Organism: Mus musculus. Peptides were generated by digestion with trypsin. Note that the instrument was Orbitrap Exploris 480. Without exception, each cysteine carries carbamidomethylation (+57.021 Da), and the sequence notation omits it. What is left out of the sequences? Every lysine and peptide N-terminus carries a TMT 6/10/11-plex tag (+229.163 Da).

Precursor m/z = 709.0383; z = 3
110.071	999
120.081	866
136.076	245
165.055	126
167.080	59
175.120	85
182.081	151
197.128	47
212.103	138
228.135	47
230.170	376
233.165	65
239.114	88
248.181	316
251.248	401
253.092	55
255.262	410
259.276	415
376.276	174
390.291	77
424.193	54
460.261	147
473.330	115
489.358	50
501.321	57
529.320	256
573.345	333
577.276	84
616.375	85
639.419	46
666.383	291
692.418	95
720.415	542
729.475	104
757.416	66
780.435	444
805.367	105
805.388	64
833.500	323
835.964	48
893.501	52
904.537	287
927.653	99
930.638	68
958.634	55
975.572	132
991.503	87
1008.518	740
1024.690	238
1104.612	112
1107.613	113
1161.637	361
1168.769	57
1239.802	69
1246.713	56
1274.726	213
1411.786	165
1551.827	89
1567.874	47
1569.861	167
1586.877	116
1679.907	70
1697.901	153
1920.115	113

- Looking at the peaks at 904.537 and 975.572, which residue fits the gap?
  The distance between the peaks is 71.035, which fits the residue mass of alanine (A), 71.037.

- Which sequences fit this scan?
  TELFIAAEGIHTGQFVY
Posterior probability: 90%

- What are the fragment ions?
  110.071: Imm-H | 120.081: Imm-F | 720.415: b4 | 230.170: whole tag | 1161.637: b9 | 573.345: b3 | 833.500: b5 | 904.537: b6 | 136.076: Imm-Y | 1274.726: b10 | 1569.861: b13 | 1411.786: b11 | 1697.901: b14 | 182.081: y1 | 460.261: b2 | 975.572: b7 | 1104.612: b8 | 692.418: a4 | 1551.827: b13-H2O | 239.114: internal-HT | 1679.907: b14-H2O | 424.193: internal-HTGQ

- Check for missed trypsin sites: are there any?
  None present.

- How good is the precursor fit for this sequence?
  Theoretical m/z = 709.0438, thus error = -7.7 ppm.

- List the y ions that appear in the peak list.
  y1.